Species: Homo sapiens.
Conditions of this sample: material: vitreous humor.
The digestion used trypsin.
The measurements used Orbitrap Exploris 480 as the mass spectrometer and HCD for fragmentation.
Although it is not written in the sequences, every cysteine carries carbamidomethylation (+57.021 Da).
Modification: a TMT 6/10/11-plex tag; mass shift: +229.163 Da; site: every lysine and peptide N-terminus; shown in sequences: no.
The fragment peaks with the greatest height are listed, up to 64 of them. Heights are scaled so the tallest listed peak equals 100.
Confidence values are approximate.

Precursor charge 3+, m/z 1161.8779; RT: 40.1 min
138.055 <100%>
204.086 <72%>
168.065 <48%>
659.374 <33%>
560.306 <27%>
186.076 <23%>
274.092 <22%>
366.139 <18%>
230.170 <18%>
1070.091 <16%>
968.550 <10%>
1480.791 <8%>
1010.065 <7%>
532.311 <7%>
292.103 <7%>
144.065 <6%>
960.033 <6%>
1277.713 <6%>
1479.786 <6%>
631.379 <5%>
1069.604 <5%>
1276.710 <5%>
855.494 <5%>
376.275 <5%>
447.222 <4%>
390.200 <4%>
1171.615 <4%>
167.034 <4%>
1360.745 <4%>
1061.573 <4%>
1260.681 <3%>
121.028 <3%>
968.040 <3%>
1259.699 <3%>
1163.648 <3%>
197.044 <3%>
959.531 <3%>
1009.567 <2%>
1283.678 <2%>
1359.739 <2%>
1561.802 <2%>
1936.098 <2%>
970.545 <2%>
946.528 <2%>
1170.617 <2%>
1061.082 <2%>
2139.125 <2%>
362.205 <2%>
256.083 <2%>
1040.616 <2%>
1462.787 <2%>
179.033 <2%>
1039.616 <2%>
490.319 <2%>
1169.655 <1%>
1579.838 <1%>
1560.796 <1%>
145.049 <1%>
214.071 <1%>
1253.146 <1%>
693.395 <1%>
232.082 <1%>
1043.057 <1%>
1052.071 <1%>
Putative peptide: no peptide assigned
Observed mass: 3482.612 Da